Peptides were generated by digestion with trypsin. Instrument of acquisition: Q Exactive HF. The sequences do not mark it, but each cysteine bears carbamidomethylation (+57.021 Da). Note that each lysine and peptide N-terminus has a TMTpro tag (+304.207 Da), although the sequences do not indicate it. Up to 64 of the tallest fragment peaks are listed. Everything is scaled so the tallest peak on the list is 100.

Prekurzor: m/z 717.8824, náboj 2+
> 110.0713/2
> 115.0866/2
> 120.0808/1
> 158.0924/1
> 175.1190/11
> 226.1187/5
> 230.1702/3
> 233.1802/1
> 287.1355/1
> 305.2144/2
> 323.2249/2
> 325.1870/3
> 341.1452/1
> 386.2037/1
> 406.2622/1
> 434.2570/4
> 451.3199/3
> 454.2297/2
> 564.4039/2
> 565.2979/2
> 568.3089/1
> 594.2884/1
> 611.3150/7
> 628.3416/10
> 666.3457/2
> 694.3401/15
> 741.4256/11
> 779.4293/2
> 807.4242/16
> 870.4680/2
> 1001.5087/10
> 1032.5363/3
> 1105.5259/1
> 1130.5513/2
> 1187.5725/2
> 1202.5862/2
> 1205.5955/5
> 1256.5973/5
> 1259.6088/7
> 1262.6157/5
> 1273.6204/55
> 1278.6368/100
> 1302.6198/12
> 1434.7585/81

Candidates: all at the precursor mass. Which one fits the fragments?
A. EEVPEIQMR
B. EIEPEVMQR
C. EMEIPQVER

Option C.

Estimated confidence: 99%
Ion assignments: y1 at 175.1190 | y5 at 628.3416 | y6 at 741.4256 | y7 at 870.4680 | y8 at 1001.5087 | b1 at 434.2570 | b2 at 565.2979 | b3 at 694.3401 | b4 at 807.4242 | b6 at 1032.5363 | y1-NH3 at 158.0924 | y2-NH3 at 287.1355 | y3-NH3 at 386.2037 | y5-NH3 at 611.3150 | a1 at 406.2622 | a3 at 666.3457 | a4 at 779.4293 | precursor at 1434.7585 | internal PQV at 325.1870 | internal PQVE at 454.2297 | intact tag at 305.2144